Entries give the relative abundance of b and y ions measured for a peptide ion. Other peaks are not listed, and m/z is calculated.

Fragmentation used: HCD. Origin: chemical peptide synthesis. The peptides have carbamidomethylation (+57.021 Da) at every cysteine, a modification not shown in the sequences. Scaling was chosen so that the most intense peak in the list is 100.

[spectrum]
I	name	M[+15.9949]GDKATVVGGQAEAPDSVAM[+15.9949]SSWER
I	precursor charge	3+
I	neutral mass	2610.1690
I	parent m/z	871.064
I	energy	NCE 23
mz  abundance %  Ion
175.119  5  y1
304.162  5  y2
438.218  2  b9^2
466.729  5  b10^2
490.241  5  y3
530.758  32  b11^2
566.277  32  b12^2
577.273  5  y4
620.271  2  b6
630.798  34  b13^2
640.782  73  y11^2
664.305  9  y5
666.317  20  b14^2
676.301  23  y12^2
719.339  14  b7
811.340  11  y6
818.408  25  b8
865.407  14  b18^2
875.429  7  b9
882.377  27  y7
932.451  5  b10
981.446  7  y8
1060.509  14  b11
1068.478  9  y9
1131.546  5  b12
1183.505  7  y10
1260.589  11  b13
1280.558  100  y11
1331.626  23  b14
1351.595  18  y12
1480.637  9  y13
1551.674  2  y14

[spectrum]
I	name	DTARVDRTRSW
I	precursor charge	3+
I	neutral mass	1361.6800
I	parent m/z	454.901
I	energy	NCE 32
mz  abundance %  Ion
205.097  23  y1
217.082  26  b2
222.614  3  b4^2
292.129  15  y2
353.193  100  y5^2
407.712  15  b7^2
410.707  10  y6^2
444.220  13  b4
448.230  8  y3
460.241  36  y7^2
536.286  15  b9^2
543.289  28  b5
549.278  36  y4
573.810  8  y9^2
579.802  21  b10^2
658.315  59  b6

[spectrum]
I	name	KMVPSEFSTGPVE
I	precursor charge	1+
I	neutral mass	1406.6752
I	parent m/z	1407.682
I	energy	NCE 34
mz  abundance %  Ion
148.060  3  y1
247.129  4  y2
344.182  55  y3
359.211  59  b3
401.203  43  y4
456.264  6  b4
502.251  29  y5
543.296  12  b5
589.283  33  y6
672.339  63  b6
736.351  15  y7
819.407  90  b7
865.394  6  y8
906.439  49  b8
1007.487  49  b9
1049.479  100  y10
1064.508  53  b10
1148.547  16  y11
1161.561  7  b11
1260.629  33  b12

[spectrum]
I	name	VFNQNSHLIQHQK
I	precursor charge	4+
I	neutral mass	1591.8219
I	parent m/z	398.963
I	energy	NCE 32
mz  abundance %  Ion
147.113  30  y1
206.619  5  y3^2
247.144  24  b2
270.648  2  y4^2
275.171  54  y2
301.843  2  y7^3
327.190  9  y5^2
361.187  4  b3
383.732  13  y6^2
412.230  100  y3
452.262  44  y7^2
470.735  5  b8^2
489.246  2  b4
495.778  32  y8^2
527.277  6  b9^2
540.289  57  y4
552.799  32  y9^2
616.828  12  y10^2
653.373  78  y5
673.850  39  y11^2
766.457  53  y6
903.516  14  y7
940.464  3  b8
990.548  11  y8
1104.591  5  y9

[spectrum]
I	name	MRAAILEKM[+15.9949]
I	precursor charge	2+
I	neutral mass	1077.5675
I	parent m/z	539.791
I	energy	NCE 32
mz  abundance %  Ion
166.053  52  y1
288.149  4  b2
294.148  26  y2
359.186  3  b3
423.191  7  y3
430.223  6  b4
457.268  2  b8^2
536.275  5  y4
543.307  30  b5
649.359  1  y5
656.391  51  b6
785.434  100  b7
791.433  2  y7
913.529  41  b8

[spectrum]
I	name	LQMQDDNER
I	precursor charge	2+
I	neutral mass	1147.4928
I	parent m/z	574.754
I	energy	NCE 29
mz  abundance %  Ion
175.119  3  y1
242.150  44  b2
304.162  1  y2
373.190  3  b3
388.662  2  y6^2
418.204  7  y3
454.182  4  y7^2
518.212  3  y8^2
533.231  7  y4
648.258  19  y5
776.317  26  y6
907.357  100  y7
1035.416  3  y8

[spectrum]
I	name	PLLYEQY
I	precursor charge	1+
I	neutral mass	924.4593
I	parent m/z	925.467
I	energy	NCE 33
mz  abundance %  Ion
182.081  7  y1
211.144  100  b2
310.140  15  y2
324.228  81  b3
439.182  4  y3
487.292  18  b4
602.246  3  y4
616.334  21  b5
715.330  2  y5
744.393  10  b6

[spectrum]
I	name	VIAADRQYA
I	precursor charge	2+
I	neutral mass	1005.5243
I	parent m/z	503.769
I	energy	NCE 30
mz  abundance %  Ion
213.160  22  b2
253.118  2  y2
284.197  3  b3
454.235  2  y8^2
537.278  4  y4
652.305  7  y5
723.342  16  y6
754.421  2  b7
794.379  100  y7
907.463  6  y8

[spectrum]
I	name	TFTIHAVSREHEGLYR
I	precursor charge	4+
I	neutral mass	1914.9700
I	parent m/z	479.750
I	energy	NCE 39
mz  abundance %  Ion
175.119  24  y1
249.123  11  b2
338.182  6  y2
350.171  2  b3
387.698  3  y6^2
451.266  2  y3
485.248  45  y12^3
508.288  23  y4
530.270  4  y8^2
573.786  14  y9^2
623.320  39  y10^2
637.330  10  y5
640.331  2  b11^2
658.839  100  y11^2
671.351  1  b6
727.368  49  y12^2
733.363  2  b13^2
774.389  8  y6
783.910  6  y13^2
834.434  2  y14^2
903.432  6  y7